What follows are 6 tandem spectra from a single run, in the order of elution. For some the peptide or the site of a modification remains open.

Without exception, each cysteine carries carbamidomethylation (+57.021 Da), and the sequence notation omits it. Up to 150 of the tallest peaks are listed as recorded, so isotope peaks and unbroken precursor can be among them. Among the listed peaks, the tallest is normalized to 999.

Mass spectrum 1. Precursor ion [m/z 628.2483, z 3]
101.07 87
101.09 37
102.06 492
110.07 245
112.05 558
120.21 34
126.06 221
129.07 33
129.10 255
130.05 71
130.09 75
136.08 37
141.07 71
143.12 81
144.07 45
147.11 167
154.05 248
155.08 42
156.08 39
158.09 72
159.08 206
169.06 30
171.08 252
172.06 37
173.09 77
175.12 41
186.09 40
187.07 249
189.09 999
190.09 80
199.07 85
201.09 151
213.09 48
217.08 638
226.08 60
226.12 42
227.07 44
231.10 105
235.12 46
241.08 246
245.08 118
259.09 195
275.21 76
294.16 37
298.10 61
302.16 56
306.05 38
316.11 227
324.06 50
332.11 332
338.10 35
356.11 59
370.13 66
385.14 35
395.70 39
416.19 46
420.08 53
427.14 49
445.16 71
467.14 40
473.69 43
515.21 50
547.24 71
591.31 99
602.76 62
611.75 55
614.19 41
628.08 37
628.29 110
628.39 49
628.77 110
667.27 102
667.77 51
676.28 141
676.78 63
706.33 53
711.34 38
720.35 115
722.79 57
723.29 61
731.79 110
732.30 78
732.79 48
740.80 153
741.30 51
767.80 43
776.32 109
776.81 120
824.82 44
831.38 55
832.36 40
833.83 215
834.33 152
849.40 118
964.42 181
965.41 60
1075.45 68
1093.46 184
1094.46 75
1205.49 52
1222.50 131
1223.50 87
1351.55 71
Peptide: SEDAEEEEDEES[Formyl]SNKK
Match confidence: 45%
Alternative assignments: SEDAEEEEDEESS[Formyl]NKK (prob. 45%)
The peaks do not settle the modification site.
Protein match: Nuclear localization sequence-binding protein (NSR1, P27476)
Species: Saccharomyces cerevisiae
Assigned peaks, taking the likeliest candidate: 189.09 (a2), 217.08 (b2), 102.06 (imm. E), 332.11 (b3), 129.10 (y1-H2O), 187.07 (int. DA), 241.08 (int. EE-H2O), 316.11 (int. EDA), 833.83 (y14²⁺), 159.08 (int. DA-CO), 259.09 (int. EE), 1093.46 (y9), 964.42 (y8), 147.11 (y1), 740.80 (y12²⁺), 834.33 (y14²⁺ isotope), 201.09 (int. AE), 676.28 (y11²⁺), 1222.50 (y10), 776.81 (y13²⁺ isotope), 245.08 (int. ED), 849.40 (y7), 720.35 (y6), 731.79 (y12-H2O²⁺), 776.32 (y13²⁺), 231.10 (int. EE-CO), 667.27 (y11-H2O²⁺), 591.31 (y5), 1223.50 (y10 isotope), 199.07 (b2-H2O), 190.09 (a2 isotope), 732.30 (y12-H2O²⁺ isotope), 173.09 (int. AE-CO), 275.21 (y2), 1094.46 (y9 isotope), 130.09 (y1-NH3), 547.24 (y9²⁺), 445.16 (int. EDAE), 1351.55 (y11), 1075.45 (y9-H2O), 676.78 (y11²⁺ isotope), 602.76 (y10-H2O²⁺), 298.10 (int. EDA-H2O), 611.75 (y10²⁺), 831.38 (y7-H2O), 1205.49 (y10-NH3), 667.77 (y11-H2O²⁺ isotope), 741.30 (y12²⁺ isotope), 416.19 (y7-H2O²⁺), 824.82 (y14-H2O²⁺), 227.07 (int. ED-H2O), 767.80 (y13-NH3²⁺), 832.36 (y7-NH3), 385.14 (b4-H2O)

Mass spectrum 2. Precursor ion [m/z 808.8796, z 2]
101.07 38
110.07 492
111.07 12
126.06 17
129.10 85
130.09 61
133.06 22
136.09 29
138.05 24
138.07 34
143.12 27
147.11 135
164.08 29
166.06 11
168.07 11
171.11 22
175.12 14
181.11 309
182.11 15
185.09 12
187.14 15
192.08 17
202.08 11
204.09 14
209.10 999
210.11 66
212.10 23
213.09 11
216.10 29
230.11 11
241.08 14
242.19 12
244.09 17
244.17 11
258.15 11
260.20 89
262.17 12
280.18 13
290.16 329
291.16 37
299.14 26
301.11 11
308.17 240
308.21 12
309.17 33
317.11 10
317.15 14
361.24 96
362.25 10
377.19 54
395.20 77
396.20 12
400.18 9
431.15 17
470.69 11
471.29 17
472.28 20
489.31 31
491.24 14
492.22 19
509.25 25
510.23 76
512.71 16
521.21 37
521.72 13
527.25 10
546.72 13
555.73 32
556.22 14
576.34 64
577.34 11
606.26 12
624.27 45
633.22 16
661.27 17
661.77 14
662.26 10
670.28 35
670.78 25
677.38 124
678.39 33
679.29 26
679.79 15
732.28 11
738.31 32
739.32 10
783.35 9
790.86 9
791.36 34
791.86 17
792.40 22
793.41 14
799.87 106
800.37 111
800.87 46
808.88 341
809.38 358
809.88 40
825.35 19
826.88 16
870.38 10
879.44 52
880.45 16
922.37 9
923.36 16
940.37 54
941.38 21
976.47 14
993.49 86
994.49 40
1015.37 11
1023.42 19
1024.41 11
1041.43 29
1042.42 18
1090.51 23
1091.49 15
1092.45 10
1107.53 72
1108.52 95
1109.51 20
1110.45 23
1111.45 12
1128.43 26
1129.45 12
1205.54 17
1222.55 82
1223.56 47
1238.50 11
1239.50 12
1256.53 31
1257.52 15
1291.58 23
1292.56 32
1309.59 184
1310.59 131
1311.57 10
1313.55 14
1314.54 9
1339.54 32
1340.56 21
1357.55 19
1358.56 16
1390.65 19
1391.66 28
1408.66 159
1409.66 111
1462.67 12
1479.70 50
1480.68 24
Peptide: HAVSNN[Deamidated]NSDTSQTLK
Match confidence: 75%
Alternative assignments: HAVSN[Deamidated]NNSDTSQTLK (prob. 20%)
The peaks do not settle the modification site.
Protein match: Vacuolar protein sorting-associated protein 17 (VPS17, P32913)
Species: Saccharomyces cerevisiae
Assigned peaks, taking the likeliest candidate: 209.10 (b2), 110.07 (imm. H), 809.38 (p²⁺ isotope), 808.88 (p²⁺), 290.16 (b3-H2O), 181.11 (a2), 308.17 (b3), 1309.59 (y12), 1408.66 (y13), 147.11 (y1), 1310.59 (y12 isotope), 677.38 (y6), 800.37 (p-H2O²⁺ isotope), 1409.66 (y13 isotope), 799.87 (p-H2O²⁺), 361.24 (y3), 1108.52 (y10), 260.20 (y2), 993.49 (y9), 129.10 (y1-H2O), 1222.55 (y11), 395.20 (b4), 210.11 (b2 isotope), 576.34 (y5), 130.09 (y1-NH3), 940.37 (b9), 377.19 (b4-H2O), 879.44 (y8), 1479.70 (y14), 1223.56 (y11 isotope), 800.87 (p-H2O²⁺ 2nd isotope), 624.27 (b6), 994.49 (y9 isotope), 809.88 (p²⁺ 2nd isotope), 101.07 (imm. Q), 521.21 (b10²⁺), 291.16 (b3-H2O isotope), 670.28 (b13-H2O²⁺), 678.39 (y6 isotope), 309.17 (b3 isotope), 1292.56 (y12-NH3), 555.73 (b11-H2O²⁺), 738.31 (b7), 1339.54 (b13-H2O), 489.31 (y4), 1041.43 (b10), 216.10 (int. SQ), 1391.66 (y13-H2O isotope), 143.12 (int. AV-CO), 679.29 (b13²⁺), 299.14 (int. TSQ-H2O), 509.25 (b5), 670.78 (b13-H2O²⁺ isotope), 1110.45 (b11-H2O), 1291.58 (y12-H2O), 1090.51 (y10-H2O), 212.10 (int. QT-H2O), 792.40 (y7), 171.11 (int. AV), 1340.56 (b13-H2O isotope), 941.38 (b9 isotope), 472.28 (y4-NH3), 1357.55 (b13), 492.22 (b5-NH3), 1023.42 (b10-H2O), 1390.65 (y13-H2O), 825.35 (b8), 471.29 (y4-H2O), 1205.54 (y11-NH3), 431.15 (int. SNN[Deamidated]N), 1358.56 (b13 isotope), 512.71 (b10-NH3²⁺), 880.45 (y8 isotope), 923.36 (b9-NH3), 1091.49 (y10-NH3), 182.11 (a2 isotope), 679.79 (b13²⁺ isotope), 317.15 (int. TSQ), 491.24 (b5-H2O), 976.47 (y9-NH3), 556.22 (b11-H2O²⁺ isotope), 280.18 (a3), 521.72 (b10²⁺ isotope), 396.20 (b4 isotope), 1111.45 (b11-H2O isotope), 606.26 (b6-H2O), 1462.67 (y14-NH3), 111.07 (imm. H isotope), 1239.50 (b12-H2O isotope), 242.19 (y2-H2O), 202.08 (int. SN), 258.15 (int. AVS), 1238.50 (b12-H2O), 470.69 (b9²⁺), 577.34 (y5 isotope), 230.11 (int. QT), 739.32 (b7 isotope), 317.11 (int. SNN[Deamidated]), 362.25 (y3 isotope), 922.37 (b9-H2O)

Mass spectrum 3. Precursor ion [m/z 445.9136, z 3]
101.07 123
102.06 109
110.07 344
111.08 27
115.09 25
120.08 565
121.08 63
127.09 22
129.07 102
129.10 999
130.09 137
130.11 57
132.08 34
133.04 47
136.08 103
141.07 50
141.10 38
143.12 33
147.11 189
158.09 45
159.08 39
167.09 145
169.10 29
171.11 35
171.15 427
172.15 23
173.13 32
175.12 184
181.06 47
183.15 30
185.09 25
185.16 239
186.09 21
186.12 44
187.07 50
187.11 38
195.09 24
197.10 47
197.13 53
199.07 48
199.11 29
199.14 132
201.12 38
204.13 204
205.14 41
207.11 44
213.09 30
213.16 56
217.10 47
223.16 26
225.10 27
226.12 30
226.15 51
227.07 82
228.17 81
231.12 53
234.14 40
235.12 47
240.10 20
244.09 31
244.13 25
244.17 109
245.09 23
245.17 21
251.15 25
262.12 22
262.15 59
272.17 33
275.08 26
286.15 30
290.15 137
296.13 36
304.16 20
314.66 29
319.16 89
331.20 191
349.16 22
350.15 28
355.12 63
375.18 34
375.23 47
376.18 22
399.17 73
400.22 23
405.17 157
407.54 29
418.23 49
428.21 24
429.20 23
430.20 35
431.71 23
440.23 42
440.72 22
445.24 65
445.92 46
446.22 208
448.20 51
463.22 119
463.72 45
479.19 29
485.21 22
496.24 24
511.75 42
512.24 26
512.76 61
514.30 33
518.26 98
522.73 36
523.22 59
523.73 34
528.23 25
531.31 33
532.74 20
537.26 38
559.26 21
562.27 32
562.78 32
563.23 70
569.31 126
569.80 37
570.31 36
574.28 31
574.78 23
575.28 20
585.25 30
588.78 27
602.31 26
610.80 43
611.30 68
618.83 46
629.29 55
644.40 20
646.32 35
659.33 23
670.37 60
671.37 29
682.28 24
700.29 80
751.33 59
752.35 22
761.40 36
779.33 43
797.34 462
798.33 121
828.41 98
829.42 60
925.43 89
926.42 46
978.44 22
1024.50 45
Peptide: VVIVKPHDEGS[Formyl]K
Match confidence: 70%
Alternative assignments: something else (prob. 30%)
Assigned peaks: 129.10 (y1-H2O), 797.34 (y7), 171.15 (a2), 110.07 (imm. H), 147.11 (y1), 130.09 (y1-NH3), 199.14 (b2), 463.22 (y8²⁺), 102.06 (imm. E), 319.16 (y3), 925.43 (y8), 700.29 (y6), 399.17 (y7²⁺), 563.23 (y5), 512.76 (y9²⁺), 130.11 (y1-H2O isotope), 448.20 (y4), 618.83 (y11²⁺), 445.92 (p³⁺), 463.72 (y8²⁺ isotope), 1024.50 (y9), 779.33 (y7-H2O), 430.20 (y4-H2O), 479.19 (int. PHDE), 350.15 (int. PHD), 111.08 (imm. H isotope), 682.28 (y6-H2O), 172.15 (a2 isotope)

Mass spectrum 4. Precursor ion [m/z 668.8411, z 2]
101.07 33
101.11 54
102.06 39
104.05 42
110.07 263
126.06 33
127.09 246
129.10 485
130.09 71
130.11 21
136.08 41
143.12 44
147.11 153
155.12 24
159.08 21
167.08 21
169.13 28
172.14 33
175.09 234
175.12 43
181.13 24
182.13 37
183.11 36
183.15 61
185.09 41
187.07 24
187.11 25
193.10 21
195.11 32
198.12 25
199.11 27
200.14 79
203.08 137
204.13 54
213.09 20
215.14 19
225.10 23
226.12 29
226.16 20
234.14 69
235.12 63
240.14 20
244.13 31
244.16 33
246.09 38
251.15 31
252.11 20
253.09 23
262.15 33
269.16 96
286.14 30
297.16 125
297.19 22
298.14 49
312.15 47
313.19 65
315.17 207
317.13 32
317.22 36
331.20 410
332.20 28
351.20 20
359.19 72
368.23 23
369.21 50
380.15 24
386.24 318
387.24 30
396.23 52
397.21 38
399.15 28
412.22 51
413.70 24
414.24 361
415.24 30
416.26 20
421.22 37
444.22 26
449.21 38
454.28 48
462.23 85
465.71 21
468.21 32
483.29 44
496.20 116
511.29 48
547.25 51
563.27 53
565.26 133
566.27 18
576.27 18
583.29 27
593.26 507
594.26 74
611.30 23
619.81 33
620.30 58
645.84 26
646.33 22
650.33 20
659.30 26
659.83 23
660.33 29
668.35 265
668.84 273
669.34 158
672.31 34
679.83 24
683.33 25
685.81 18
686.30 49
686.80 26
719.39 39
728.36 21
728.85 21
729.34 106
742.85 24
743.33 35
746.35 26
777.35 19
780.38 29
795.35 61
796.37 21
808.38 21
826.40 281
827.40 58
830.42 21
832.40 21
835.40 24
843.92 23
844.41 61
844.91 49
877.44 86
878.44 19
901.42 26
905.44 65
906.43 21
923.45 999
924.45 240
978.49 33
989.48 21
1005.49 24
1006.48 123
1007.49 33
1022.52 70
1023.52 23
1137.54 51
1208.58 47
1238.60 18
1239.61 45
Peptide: KADVPPPS[Formyl]ADPSK
Match confidence: 85%
Alternative assignments: something else (prob. 15%)
Chemical formula: C58H93N15O21
Protein match: Suppressor protein STM1 (STM1, P39015)
Species: Saccharomyces cerevisiae
Assigned peaks: 923.45 (y9), 593.26 (int. PPPS[Formyl]AD), 129.10 (y1-H2O), 331.20 (y3), 414.24 (b4), 386.24 (a4), 826.40 (y8), 668.84 (p²⁺), 924.45 (y9 isotope), 315.17 (b3), 669.34 (p²⁺ isotope), 147.11 (y1), 297.16 (b3-H2O), 1006.48 (b10), 496.20 (int. PPS[Formyl]AD), 729.34 (y7), 462.23 (y9²⁺), 200.14 (b2), 594.26 (int. PPPS[Formyl]AD isotope), 130.09 (y1-NH3), 1022.52 (y10), 234.14 (y2), 313.19 (y3-H2O), 905.44 (y9-H2O), 827.40 (y8 isotope), 101.11 (a1), 396.23 (b4-H2O), 1137.54 (y11), 298.14 (b3-NH3), 511.29 (b5), 1208.58 (y12), 312.15 (int. DVP), 483.29 (a5), 185.09 (int. PS), 397.21 (b4-NH3), 182.13 (b2-H2O), 183.11 (b2-NH3), 1007.49 (b10 isotope), 172.14 (a2), 978.49 (a10), 195.11 (int. PP), 286.14 (int. ADV), 415.24 (b4 isotope), 387.24 (a4 isotope), 660.33 (p-NH3²⁺), 399.15 (int. PS[Formyl]AD), 332.20 (y3 isotope), 1005.49 (y10-NH3), 413.70 (y8²⁺), 187.07 (int. AD), 659.83 (p-H2O²⁺), 1023.52 (y10 isotope), 159.08 (int. AD-CO), 167.08 (int. PS-H2O), 130.11 (y1-H2O isotope), 906.43 (y9-H2O isotope), 213.09 (int. PS[Formyl])

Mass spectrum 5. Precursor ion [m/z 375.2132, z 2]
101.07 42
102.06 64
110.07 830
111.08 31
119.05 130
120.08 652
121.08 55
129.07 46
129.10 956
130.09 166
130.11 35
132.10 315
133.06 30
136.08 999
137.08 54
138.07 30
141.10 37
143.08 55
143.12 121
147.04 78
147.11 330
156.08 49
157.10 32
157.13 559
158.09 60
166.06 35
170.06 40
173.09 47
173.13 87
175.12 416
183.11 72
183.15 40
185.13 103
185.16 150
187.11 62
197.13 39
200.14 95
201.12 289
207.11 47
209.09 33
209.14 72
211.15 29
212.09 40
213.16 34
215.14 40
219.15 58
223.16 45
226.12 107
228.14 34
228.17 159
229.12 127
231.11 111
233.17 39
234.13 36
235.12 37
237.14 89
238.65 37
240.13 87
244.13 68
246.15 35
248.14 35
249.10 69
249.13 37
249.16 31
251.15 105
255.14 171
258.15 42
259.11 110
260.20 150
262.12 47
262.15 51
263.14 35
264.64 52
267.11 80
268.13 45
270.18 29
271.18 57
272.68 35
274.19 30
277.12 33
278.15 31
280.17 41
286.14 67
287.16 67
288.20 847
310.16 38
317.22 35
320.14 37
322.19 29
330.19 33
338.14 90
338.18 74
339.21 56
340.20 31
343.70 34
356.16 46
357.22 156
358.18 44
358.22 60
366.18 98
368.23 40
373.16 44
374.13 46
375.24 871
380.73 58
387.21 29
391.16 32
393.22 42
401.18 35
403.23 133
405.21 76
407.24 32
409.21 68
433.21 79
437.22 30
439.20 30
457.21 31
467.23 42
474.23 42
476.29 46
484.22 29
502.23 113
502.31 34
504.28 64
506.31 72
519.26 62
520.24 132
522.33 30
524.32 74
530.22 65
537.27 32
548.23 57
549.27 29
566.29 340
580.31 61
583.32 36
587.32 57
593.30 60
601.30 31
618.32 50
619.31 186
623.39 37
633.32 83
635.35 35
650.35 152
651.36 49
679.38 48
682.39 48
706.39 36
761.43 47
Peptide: unassigned

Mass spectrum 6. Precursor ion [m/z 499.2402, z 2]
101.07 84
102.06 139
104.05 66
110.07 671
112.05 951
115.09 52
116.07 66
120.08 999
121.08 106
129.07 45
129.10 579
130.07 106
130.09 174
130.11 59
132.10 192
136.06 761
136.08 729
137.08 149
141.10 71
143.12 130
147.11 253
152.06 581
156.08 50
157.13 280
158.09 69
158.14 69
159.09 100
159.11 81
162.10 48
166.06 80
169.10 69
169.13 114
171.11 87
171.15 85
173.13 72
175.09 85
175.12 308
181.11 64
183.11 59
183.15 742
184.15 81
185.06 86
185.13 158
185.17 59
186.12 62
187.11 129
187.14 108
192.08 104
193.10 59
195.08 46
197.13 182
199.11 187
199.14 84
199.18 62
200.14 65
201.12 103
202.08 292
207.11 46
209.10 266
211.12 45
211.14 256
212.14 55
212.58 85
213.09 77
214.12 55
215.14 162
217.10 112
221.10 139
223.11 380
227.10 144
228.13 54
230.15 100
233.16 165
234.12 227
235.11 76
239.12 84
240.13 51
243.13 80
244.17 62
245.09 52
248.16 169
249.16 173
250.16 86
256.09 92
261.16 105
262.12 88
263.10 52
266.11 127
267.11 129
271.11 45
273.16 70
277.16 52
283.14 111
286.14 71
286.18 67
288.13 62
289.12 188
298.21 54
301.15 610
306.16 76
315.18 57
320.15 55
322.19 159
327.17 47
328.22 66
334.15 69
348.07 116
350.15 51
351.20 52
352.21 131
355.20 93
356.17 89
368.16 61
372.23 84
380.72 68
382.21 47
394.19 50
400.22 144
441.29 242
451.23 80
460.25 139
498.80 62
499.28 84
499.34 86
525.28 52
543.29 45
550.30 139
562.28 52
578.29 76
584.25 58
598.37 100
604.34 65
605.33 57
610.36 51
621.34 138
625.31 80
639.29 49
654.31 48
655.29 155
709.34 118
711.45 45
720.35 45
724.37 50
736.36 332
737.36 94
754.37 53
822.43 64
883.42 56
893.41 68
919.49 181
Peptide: NFDAVEFR
Match confidence: 90%
Chemical formula: C45H64N12O14
Protein match: Cap-associated protein CAF20 (CAF20, P12962)
Species: Saccharomyces cerevisiae
Termini: one end was not made by the enzyme
Assigned peaks: 120.08 (imm. F), 736.36 (y6), 175.12 (y1), 234.12 (a2), 322.19 (y2), 102.06 (imm. E), 550.30 (y4), 621.34 (y5), 121.08 (imm. F isotope), 737.36 (y6 isotope), 262.12 (b2), 451.23 (y3), 158.09 (y1-NH3), 245.09 (b2-NH3)

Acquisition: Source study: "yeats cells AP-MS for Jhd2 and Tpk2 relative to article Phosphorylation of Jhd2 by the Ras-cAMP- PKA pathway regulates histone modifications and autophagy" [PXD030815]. Sample origin: Saccharomyces cerevisiae. Yeast grown in YPD to OD600 1.0; bead-beater lysis; anti-FLAG or IgG bead pull-down of tagged bait; on-bead reduction, alkylation, trypsin digestion; C18 desalting; nanoLC (PepMap C18, 70 min gradient) on Q Exactive HF, DDA; Proteome Discoverer search with phosphosites. Sample details: material: affinity-purified protein complexes from cell lysate; medium: YPD rich medium; time: grown to OD600 1.0; extract: anti-FLAG or IgG bead affinity purification, on-bead trypsin digest. enzyme=trypsin. Fragmentation: HCD; instrument: Q Exactive HF.